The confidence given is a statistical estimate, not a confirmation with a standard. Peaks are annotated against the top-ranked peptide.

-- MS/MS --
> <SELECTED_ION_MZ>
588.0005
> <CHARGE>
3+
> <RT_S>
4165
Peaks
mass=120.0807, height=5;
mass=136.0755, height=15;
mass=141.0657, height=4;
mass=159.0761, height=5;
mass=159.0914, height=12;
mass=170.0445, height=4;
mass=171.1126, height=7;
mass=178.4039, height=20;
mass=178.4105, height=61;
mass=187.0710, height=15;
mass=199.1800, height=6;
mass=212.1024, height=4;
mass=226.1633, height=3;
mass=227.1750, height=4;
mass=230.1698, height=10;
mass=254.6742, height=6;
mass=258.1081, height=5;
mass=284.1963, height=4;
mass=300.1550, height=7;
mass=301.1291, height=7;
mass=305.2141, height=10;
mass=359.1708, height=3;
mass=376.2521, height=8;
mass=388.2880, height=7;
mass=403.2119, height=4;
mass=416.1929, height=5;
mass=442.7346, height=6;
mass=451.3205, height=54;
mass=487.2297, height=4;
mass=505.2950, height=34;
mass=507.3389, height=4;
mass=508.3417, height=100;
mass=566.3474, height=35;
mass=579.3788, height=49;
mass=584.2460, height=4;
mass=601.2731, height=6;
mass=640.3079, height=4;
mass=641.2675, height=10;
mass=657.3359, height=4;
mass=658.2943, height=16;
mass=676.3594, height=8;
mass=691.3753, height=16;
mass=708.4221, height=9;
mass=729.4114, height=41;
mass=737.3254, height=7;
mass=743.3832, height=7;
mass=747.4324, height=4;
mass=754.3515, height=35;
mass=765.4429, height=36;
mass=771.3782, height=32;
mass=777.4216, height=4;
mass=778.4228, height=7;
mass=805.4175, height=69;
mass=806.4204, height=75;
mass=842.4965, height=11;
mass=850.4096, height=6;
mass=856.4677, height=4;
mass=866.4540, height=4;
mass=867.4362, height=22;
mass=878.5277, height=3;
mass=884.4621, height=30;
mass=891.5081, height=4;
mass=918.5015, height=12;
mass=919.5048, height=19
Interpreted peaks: y2 (508.3417), y1 (451.3205), y3 (579.3788), y5 (765.4429), b8-17 (754.3515), b8 (771.3782), b9 (884.4621), b9-17 (867.4362), b7 (658.2943), GE internal (187.0710), b7-17 (641.2675), tag ion (305.2141), y4 (708.4221), GL internal (171.1126), a8 (743.3832), LGE internal (300.1550), y2^2 (254.6742), b6 (601.2731), LL-28 internal (199.1800), GE-28 internal (159.0761), Imm-F (120.0807), GEA internal (258.1081), b4 (416.1929), b2 (212.1024), a9 (856.4677), b9-18 (866.4540), y5-18 (747.4324), b6-17 (584.2460), GLL internal (284.1963), PFGNA internal (487.2297), LL internal (227.1750), y1^2 (226.1633), b3 (359.1708), y6 (878.5277)
Top candidate: NPFGNAGLLLGEAGK[TMTpro] [confident, 99%]
Mods: a TMTpro tag on K15
Theoretical neutral mass: 1760.9746 Da
Cleavages seen: 12 of 14
From protein: Very long-chain specific acyl-CoA dehydrogenase, mitochondrial (ACADVL, P49748)
Neutral mass: 1760.980 Da
Order not shown by the fragments: N1-P2, N5-A6

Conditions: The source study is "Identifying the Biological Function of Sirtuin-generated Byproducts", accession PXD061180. The sample is from Homo sapiens. Sample conditions: strain: HCT116; material: cell lysate; extract: soluble fraction after 48-58 °C heat gradient; multiplexed treatments: water control, O-acetyl-ADP-ribose, ADP-ribose, nicotinamide, NAD, AMP (1 mM each). Proteolytic enzyme: trypsin. Acquisition: HCD on Orbitrap Fusion Lumos.